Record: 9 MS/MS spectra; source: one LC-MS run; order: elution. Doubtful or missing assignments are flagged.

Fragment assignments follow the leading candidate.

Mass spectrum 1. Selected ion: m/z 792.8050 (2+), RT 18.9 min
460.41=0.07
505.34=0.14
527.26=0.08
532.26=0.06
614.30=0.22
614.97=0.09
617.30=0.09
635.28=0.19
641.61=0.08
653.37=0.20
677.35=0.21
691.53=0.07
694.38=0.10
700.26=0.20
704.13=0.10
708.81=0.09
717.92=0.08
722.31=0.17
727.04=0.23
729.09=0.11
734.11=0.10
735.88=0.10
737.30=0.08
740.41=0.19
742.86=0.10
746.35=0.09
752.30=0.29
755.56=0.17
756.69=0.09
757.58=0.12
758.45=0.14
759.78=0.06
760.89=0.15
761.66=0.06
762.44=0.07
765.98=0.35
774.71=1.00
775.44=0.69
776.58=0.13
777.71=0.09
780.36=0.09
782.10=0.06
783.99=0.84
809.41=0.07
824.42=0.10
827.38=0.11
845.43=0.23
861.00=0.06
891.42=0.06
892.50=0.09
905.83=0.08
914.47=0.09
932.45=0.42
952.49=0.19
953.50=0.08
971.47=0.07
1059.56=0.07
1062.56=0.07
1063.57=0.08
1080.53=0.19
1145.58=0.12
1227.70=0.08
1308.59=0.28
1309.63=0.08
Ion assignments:
* 527.26 = y6
* 614.30 = y7
* 758.45 = y9
* 845.43 = y10
* 932.45 = y11
* 653.37 = b8
* 740.41 = b9
* 827.38 = b10
* 971.47 = b12
* 1145.58 = b14
* 1308.59 = b15
* 914.47 = y11-H2O
* 635.28 = b8-H2O
* 722.31 = b9-H2O
* 809.41 = b10-H2O
* 783.99 = prec-H2O++
* 1309.63 = b15 isotope
Interpretation: GSSSGGGYSSGSSSYGSGG
P(correct): 90%
Lower-ranked matches: none found
Specificity: one end was not made by the enzyme
Stretches of unproven order: G1-Y8, G11-S12, G16-G19

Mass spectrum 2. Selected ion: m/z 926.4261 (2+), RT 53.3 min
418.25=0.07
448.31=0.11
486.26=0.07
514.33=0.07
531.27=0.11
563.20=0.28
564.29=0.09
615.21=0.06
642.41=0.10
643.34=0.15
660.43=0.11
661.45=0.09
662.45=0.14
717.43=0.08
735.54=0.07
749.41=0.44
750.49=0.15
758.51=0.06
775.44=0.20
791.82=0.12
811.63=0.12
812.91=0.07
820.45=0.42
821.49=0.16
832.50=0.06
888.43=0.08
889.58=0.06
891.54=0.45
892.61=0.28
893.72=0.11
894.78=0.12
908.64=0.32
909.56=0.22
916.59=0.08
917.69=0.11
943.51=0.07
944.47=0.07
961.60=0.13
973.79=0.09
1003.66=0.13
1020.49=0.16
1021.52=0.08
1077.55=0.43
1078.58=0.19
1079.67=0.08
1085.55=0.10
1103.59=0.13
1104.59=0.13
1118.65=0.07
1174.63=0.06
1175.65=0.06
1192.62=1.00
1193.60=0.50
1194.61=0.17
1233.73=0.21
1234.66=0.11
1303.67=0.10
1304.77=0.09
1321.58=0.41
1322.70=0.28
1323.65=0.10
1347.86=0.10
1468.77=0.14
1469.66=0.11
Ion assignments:
* 448.31 = y4
* 563.20 = y5
* 662.45 = y6
* 749.41 = y7
* 820.45 = y8
* 891.54 = y9
* 1020.49 = y10
* 1077.55 = y11
* 1192.62 = y12
* 1321.58 = y13
* 1468.77 = y14
* 791.82 = y15++
* 531.27 = b5
* 660.43 = b6
* 775.44 = b7
* 832.50 = b8
* 961.60 = b9
* 1103.59 = b11
* 1174.63 = y12-H2O
* 1303.67 = y13-H2O
* 514.33 = b5-NH3
* 642.41 = b6-H2O
* 643.34 = b6-NH3
* 758.51 = b7-NH3
* 943.51 = b9-H2O
* 1085.55 = b11-H2O
* 917.69 = prec-H2O++
* 564.29 = y5 isotope
* 750.49 = y7 isotope
* 821.49 = y8 isotope
* 892.61 = y9 isotope
* 1021.52 = y10 isotope
* 1078.58 = y11 isotope
* 1193.60 = y12 isotope
* 1304.77 = y13-H2O isotope
* 1322.70 = y13 isotope
* 1469.66 = y14 isotope
Interpretation: LGVNFEN[Deamidated]GEAASVDMAAR
P(correct): 99%
Lower-ranked matches: none found
Stretches of unproven order: L1-V3, M15-R18

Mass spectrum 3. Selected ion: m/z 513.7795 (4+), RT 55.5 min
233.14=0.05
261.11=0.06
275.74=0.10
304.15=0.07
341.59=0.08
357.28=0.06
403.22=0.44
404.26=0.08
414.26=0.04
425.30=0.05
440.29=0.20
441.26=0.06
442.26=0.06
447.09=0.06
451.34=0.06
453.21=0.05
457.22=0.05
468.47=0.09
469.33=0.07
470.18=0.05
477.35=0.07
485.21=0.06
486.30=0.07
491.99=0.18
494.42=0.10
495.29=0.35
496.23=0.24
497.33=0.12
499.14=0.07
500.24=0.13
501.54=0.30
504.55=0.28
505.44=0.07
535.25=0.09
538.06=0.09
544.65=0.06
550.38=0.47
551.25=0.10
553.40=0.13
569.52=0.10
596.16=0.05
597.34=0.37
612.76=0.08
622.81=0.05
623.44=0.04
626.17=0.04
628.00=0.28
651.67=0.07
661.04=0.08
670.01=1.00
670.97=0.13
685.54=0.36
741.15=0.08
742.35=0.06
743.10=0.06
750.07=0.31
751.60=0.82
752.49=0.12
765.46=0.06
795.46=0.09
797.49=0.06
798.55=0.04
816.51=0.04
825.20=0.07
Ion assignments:
* 304.15 = y2
* 403.22 = y3
* 550.38 = y4
* 275.74 = y4++
* 628.00 = y10++
* 685.54 = y11++
* 750.07 = y12++
* 538.06 = y13+++
* 440.29 = b4
* 553.40 = b5
* 797.49 = b7
* 491.99 = b9++
* 670.01 = b12++
* 751.60 = b13++
* 501.54 = b13+++
* 535.25 = y8++ or b5-H2O
* 404.26 = y3 isotope
* 441.26 = b4 isotope
* 551.25 = y4 isotope
Interpretation: RVAILEDGKLENYFVER at M+1
P(correct): 99%
Lower-ranked matches: none found
Stretches of unproven order: R1-I4, G8-K9, L10-N12, E16-R17

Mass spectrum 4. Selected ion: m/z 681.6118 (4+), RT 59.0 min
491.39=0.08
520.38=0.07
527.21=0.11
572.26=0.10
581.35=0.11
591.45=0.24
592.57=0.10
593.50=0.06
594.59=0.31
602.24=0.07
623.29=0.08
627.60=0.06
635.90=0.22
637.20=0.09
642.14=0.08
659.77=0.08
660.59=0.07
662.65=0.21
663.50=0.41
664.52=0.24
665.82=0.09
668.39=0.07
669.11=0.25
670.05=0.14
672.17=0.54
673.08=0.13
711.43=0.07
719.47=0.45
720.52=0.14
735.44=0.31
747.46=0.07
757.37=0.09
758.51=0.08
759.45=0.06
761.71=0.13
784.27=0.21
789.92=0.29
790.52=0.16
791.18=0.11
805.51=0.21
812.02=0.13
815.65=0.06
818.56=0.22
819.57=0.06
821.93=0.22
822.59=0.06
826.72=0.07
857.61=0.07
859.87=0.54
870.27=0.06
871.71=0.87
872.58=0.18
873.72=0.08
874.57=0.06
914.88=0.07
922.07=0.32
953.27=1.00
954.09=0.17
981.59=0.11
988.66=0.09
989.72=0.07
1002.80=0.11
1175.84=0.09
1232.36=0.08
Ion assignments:
* 520.38 = y4
* 591.45 = y5
* 719.47 = y6
* 818.56 = y7
* 981.59 = y8
* 491.39 = y8++
* 711.43 = b7
* 826.72 = b8
* 761.71 = b14++
* 789.92 = b15++
* 527.21 = b15+++
* 871.71 = b16++
* 953.27 = b17++
* 635.90 = b17+++
* 1002.80 = b18++
* 735.44 = b20+++
* 784.27 = b21+++
* 1232.36 = b22++
* 821.93 = b22+++
* 859.87 = b23+++
* 1175.84 = b21++ or b11
* 592.57 = y5 isotope
* 720.52 = y6 isotope
* 819.57 = y7 isotope
Interpretation: VISAVLKDHPDFAQGYYVQAM[Oxidation]ILK at M+1
P(correct): 98%
Lower-ranked matches: none found
Stretches of unproven order: V1-K7, H9-Q14

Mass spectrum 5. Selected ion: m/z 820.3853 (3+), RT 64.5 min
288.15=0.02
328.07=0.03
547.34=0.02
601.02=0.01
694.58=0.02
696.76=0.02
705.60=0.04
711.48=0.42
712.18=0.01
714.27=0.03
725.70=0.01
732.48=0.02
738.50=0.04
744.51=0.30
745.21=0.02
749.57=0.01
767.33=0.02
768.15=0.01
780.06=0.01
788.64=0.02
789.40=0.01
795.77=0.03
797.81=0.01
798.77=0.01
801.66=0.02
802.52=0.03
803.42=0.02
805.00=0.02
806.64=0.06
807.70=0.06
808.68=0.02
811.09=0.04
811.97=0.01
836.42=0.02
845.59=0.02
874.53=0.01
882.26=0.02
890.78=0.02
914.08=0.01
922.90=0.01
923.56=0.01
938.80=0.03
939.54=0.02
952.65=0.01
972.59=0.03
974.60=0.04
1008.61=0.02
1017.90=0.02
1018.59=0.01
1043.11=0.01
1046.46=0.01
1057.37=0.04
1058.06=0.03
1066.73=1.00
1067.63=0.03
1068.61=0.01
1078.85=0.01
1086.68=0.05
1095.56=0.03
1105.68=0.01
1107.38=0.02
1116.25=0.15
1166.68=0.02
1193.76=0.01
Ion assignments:
* 288.15 = y2
* 938.80 = y16++
* 974.60 = y17++
* 1017.90 = y18++
* 1066.73 = y19++
* 711.48 = y19+++
* 1116.25 = y20++
* 744.51 = y20+++
* 328.07 = b3
Interpretation: VEVPSANIDFWN[Deamidated]HISSDGSDIR
P(correct): 55%
Lower-ranked matches: VEVPSAN[Deamidated]IDFWNHISSDGSDIR (35%)
Localization is not certain.

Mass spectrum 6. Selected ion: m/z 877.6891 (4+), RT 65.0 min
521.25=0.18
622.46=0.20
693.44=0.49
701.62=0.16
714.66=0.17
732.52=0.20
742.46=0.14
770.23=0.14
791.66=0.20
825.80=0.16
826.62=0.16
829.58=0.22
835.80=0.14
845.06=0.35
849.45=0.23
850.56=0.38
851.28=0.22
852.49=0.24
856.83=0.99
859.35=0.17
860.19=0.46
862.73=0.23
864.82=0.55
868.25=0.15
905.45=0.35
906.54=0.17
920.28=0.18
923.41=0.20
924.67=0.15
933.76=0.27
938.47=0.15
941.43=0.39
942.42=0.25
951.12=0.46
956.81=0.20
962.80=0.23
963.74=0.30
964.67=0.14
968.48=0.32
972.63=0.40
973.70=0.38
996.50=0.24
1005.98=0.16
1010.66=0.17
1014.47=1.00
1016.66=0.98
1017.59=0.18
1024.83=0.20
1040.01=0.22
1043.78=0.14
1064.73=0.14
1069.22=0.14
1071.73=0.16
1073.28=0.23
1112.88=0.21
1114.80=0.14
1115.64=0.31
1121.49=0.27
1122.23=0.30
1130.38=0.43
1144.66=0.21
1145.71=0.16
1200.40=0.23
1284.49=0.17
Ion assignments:
* 521.25 = y5
* 622.46 = y6
* 693.44 = y7
* 849.45 = y9
* 1064.73 = y11
* 920.28 = y19++
* 1200.40 = y25++
* 1284.49 = y27++
* 941.43 = b10
* 1121.49 = b24++
* 852.49 = b9-H2O
* 923.41 = b10-H2O
* 963.74 = y20++ or y10
* 1014.47 = b22++ or y21++
* 942.42 = b10 isotope
Interpretation: ASTTTGSYTAPAN[Deamidated]GSLTSTSGLTLTTTNGVATFAGVK
P(correct): 35%
Lower-ranked matches: ASTTTGSYTAPANGSLTSTSGLTLTTTN[Deamidated]GVATFAGVK (35%); none of these (30%)
Localization is not certain.

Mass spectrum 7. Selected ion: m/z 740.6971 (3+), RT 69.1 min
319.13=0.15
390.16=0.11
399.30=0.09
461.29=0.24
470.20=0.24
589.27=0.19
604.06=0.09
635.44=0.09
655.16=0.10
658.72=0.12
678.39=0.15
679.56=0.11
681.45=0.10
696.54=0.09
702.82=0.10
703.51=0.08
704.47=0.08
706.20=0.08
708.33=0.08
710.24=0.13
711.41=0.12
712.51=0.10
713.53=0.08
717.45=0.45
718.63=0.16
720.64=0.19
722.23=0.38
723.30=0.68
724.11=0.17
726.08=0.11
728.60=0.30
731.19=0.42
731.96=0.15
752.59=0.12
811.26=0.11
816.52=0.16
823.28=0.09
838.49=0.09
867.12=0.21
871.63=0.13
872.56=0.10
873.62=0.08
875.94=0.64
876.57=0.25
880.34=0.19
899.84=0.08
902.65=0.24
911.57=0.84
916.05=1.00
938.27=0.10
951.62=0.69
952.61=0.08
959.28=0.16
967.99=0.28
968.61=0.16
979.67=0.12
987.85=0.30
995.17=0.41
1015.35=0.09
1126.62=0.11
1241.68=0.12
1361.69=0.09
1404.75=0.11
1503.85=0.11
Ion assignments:
* 319.13 = y3
* 390.16 = y4
* 461.29 = y5
* 589.27 = y6
* 717.45 = y7
* 979.67 = y9
* 655.16 = y12++
* 875.94 = y16++
* 911.57 = y17++
* 967.99 = y18++
* 399.30 = b4
* 470.20 = b5
* 811.26 = b8
* 1126.62 = b11
* 1241.68 = b12
* 1404.75 = b13
* 702.82 = b13++
* 1503.85 = b14
* 752.59 = b14++
* 880.34 = b16++
* 916.05 = b17++
* 951.62 = b18++
* 995.17 = b19++
* 867.12 = y16-H2O++
* 902.65 = y17-H2O++
* 871.63 = b16-H2O++
* 816.52 = y8 or b15++
* 718.63 = y7 isotope
Interpretation: N[Deamidated]GIIAPDETTLDYVQQAASGR
P(correct): 95%
Lower-ranked matches: none found
Stretches of unproven order: N1-I3, P6-E8, T10-L11, G20-R21

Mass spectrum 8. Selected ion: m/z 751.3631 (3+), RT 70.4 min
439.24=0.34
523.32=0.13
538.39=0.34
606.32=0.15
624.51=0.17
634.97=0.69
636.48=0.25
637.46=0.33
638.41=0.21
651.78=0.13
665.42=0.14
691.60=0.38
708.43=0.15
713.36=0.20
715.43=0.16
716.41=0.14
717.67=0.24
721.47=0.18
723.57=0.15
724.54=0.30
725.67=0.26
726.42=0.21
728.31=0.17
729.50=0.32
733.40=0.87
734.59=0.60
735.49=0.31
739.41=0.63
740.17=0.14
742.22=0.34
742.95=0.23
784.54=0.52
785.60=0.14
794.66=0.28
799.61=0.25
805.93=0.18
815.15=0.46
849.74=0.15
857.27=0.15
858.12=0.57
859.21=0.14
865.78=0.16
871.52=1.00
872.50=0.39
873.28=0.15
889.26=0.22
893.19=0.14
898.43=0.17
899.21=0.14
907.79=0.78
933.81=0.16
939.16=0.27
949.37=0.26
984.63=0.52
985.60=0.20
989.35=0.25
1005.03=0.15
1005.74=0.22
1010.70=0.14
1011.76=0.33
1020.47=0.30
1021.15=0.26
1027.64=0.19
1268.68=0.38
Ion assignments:
* 439.24 = y3
* 538.39 = y4
* 637.46 = y5
* 784.54 = y6
* 871.52 = y7
* 984.63 = y8
* 815.15 = y14++
* 865.78 = y15++
* 939.16 = y16++
* 1020.47 = y17++
* 523.32 = b4
* 624.51 = b5
* 739.41 = b6
* 1268.68 = b11
* 634.97 = b11++
* 691.60 = b12++
* 858.12 = b15++
* 907.79 = b16++
* 989.35 = b17++
* 721.47 = b6-H2O
* 799.61 = b14-H2O++
* 785.60 = y6 isotope
* 872.50 = y7 isotope
* 985.60 = y8 isotope
Interpretation: IVYFTN[Deamidated]GDNNELSFVVYEK
P(correct): 80%
Lower-ranked matches: IVYFTNGDN[Deamidated]NELSFVVYEK (10%); IVYFTNGDNN[Deamidated]ELSFVVYEK (5%)
Localization is not certain.

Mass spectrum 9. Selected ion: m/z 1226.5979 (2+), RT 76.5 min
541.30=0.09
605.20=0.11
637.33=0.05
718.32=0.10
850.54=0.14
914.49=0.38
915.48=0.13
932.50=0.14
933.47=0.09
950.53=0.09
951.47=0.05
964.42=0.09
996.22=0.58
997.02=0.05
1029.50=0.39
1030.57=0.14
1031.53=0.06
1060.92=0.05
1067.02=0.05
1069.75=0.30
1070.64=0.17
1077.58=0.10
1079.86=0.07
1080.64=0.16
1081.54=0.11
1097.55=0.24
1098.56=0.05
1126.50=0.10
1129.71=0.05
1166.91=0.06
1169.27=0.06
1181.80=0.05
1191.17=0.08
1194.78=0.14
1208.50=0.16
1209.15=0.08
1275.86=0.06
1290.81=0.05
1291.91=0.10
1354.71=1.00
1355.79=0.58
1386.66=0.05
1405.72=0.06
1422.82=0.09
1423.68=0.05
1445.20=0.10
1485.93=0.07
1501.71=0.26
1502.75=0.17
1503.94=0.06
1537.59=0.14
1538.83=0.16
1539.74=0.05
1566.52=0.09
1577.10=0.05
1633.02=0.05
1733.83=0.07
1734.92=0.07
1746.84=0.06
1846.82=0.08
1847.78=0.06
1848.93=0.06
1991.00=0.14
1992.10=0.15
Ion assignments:
* 605.20 = y5
* 718.32 = y6
* 914.49 = y8
* 1029.50 = y9
* 1354.71 = y12
* 1501.71 = y13
* 1746.84 = y15
* 1991.00 = y17
* 996.22 = y17++
* 1069.75 = y18++
* 1126.50 = y19++
* 950.53 = b8
* 1097.55 = b9
* 1422.82 = b12
* 1537.59 = b13
* 1733.83 = b15
* 1846.82 = b16
* 541.30 = b5-NH3
* 932.50 = b8-H2O
* 1080.64 = b9-NH3
* 1405.72 = b12-NH3
* 915.48 = y8 isotope
* 951.47 = b8 isotope
* 1030.57 = y9 isotope
* 1081.54 = b9-NH3 isotope
* 1098.56 = b9 isotope
* 1355.79 = y12 isotope
* 1423.68 = b12 isotope
* 1502.75 = y13 isotope
* 1734.92 = b15 isotope
* 1847.78 = b16 isotope
* 1992.10 = y17 isotope
Interpretation: EAIFPFNMFPEVDPVLGPEM[Oxidation]R at M+1
P(correct): 90%
Lower-ranked matches: none found
Stretches of unproven order: E1-A2, P5-F6, N7-M8, P10-V12, P14-V15, G17-R21

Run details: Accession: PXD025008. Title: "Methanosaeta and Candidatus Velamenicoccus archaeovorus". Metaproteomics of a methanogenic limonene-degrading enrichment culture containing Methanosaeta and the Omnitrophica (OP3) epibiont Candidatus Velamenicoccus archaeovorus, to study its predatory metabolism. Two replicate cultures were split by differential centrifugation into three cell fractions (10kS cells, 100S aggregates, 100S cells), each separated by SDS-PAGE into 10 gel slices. Differential ultracentrifugation (10 000 S and 100 S), protein extraction, SDS-PAGE with 10 slices per lane, in-gel trypsin digestion, C18 ZipTip cleanup, Easy-nLC II nano-HPLC with LTQ Orbitrap Velos MS/MS. Conditions of this sample: run type: fraction series; organism: Methanosaeta and Candidatus Velamenicoccus archaeovorus (enrichment culture); material: cells; medium: methanogenic medium with limonene as carbon source; extract: 10 000 S pellet (10kS cells); fraction: gel slice 01. Digestion of the proteins employed trypsin. Mass spectrometer LTQ Orbitrap Velos, fragmentation CID. The fragment scans are low resolution (about ±0.5 m/z).